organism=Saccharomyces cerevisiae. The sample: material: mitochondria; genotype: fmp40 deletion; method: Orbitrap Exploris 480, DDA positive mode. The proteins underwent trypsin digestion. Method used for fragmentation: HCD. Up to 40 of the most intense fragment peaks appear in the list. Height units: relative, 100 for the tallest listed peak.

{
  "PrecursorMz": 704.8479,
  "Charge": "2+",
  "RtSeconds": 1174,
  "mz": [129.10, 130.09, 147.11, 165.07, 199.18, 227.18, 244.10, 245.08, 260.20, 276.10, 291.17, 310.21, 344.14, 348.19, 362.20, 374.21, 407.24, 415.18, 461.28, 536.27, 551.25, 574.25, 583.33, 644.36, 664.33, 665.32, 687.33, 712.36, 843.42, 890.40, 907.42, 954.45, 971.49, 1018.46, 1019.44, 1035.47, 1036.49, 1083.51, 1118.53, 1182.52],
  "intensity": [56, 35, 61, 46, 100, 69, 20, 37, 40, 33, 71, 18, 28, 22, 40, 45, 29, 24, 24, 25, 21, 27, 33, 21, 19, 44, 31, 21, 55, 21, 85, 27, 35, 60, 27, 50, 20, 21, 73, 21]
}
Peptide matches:
1. LLM(ox)QNQEEM(ox)LK 0.99
Mods: oxidation on M3 and oxidation on M9 | Precursor mass error: +5.3 ppm | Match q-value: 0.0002 | Protein match: ADP,ATP carrier protein 1 (AAC1, P04710) | Position in protein: 39-49 | Protein's organism: Saccharomyces cerevisiae | Precursor neutral mass: 1407.681 Da
Explained peaks: 129.10 = y1-H2O+ | 130.09 = y1-NH3+ | 147.11 = y1+ | 199.18 = a2+ | 227.18 = b2+ | 260.20 = y2+ | 276.10 = internal M(ox)Q | 310.21 = b3-CH4SO+ | 374.21 = b3+ | 407.24 = y3+ | 536.27 = y4+ | 665.32 = y5+ | 843.42 = y7-CH4SO+ | 890.40 = y7-NH3+ | 907.42 = y7+ | 971.49 = y8-CH4SO+ | 1018.46 = y8-NH3+ | 1035.47 = y8+ | 1182.52 = y9+